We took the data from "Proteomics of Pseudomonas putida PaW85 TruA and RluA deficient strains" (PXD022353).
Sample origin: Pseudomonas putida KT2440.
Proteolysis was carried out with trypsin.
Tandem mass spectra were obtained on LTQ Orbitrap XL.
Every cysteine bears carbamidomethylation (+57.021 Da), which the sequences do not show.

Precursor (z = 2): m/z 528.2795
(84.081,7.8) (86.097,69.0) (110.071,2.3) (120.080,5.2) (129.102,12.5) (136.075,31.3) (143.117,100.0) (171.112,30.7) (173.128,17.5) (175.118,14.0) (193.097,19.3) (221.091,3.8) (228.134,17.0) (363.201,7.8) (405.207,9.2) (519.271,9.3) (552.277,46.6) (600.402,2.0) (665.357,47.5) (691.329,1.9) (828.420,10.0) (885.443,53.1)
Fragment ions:
175.118 → y1 +R
405.207 → y3 +TE
552.277 → y4 +F
665.357 → y5 +L
828.420 → y6 +Y
885.443 → y7 +G
171.112 → b2 +GL
228.134 → b3 +G
143.117 → a2
519.271 → precursor-H2O^2+
193.097 → internal GY-CO
221.091 → internal GY
86.097 → L/I immonium
120.080 → F immonium
136.075 → Y immonium
Match: GLGYLFTER
Confidence: 99%
Mods: none | Calculated mass: 1054.5447 Da | Error: -0.3 ppm | Cleavages seen: 6 of 8 | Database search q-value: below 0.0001 | Species: Pseudomonas putida